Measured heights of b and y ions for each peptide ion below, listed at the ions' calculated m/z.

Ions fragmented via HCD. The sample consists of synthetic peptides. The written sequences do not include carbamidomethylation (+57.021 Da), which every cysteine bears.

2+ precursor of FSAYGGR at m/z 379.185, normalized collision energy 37
610.294=100% y6
523.262=93% y5
452.225=84% y4
289.162=83% y3
175.119=70% y1
235.108=36% b2
232.140=11% y2
226.616=3% y4++

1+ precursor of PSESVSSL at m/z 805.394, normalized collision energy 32
401.167=100% b4
314.135=60% b3
185.092=34% b2
500.235=23% b5
587.267=15% b6
306.166=10% y3
674.299=9% b7
219.134=6% y2
405.234=2% y4
492.266=2% y5
132.102=1% y1

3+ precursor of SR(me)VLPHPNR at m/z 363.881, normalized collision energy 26
386.215=100% y3
470.309=64% b4
284.184=13% b5++
357.224=12% b3
193.611=11% y3++
352.714=11% b6++
567.361=10% b5
175.119=9% y1
523.274=7% y4
401.240=6% b7++
235.658=5% b4++
289.162=5% y2
310.667=5% y5++
620.326=5% y5
704.420=5% b6
258.156=2% b2
262.140=2% y4++

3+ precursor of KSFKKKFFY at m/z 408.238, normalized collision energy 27
182.081=100% y1
547.805=88% y8++
521.316=28% b8++
504.289=15% y7++
430.755=12% y6++
329.150=11% y2
732.408=8% y5
447.782=7% b7++
491.298=7% b4
604.313=7% y4
363.203=4% b3
366.708=4% y5++
860.503=4% y6
619.393=3% b5
374.247=2% b6++
216.134=1% b2
476.218=1% y3
747.488=1% b6

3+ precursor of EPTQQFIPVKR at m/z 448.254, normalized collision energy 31
499.335=100% y4
250.171=42% y4++
175.119=9% y1
612.419=8% y5
402.282=7% y3
558.830=7% y9++
759.488=6% y6
303.214=5% y2
444.277=5% y7++
887.546=5% y7
306.713=4% y5++
584.267=4% b5
731.336=4% b6
380.247=3% y6++
508.306=2% y8++
607.356=2% y10++

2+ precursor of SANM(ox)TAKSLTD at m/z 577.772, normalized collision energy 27
235.092=100% y2
498.737=49% y9++
920.451=45% b9
735.388=41% y7
511.253=28% b10++
634.341=26% y6
563.304=18% y5
420.155=17% b4
273.119=16% b3
807.367=16% b8
882.424=16% y8
134.045=15% y1
159.076=15% b2
996.467=11% y9
592.240=10% b6
404.187=9% b8++
460.729=6% b9++
521.202=5% b5
534.255=5% y10++
720.334=5% b7
435.209=4% y4
1021.498=4% b10
348.177=3% y3
441.715=3% y8++

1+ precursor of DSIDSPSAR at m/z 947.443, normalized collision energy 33
517.273=100% y5
832.416=34% y8
175.119=12% y1
430.241=8% y4
615.262=3% b6
203.066=2% b2
246.156=2% y2
316.150=2% b3
431.177=2% b4
518.209=2% b5
632.300=2% y6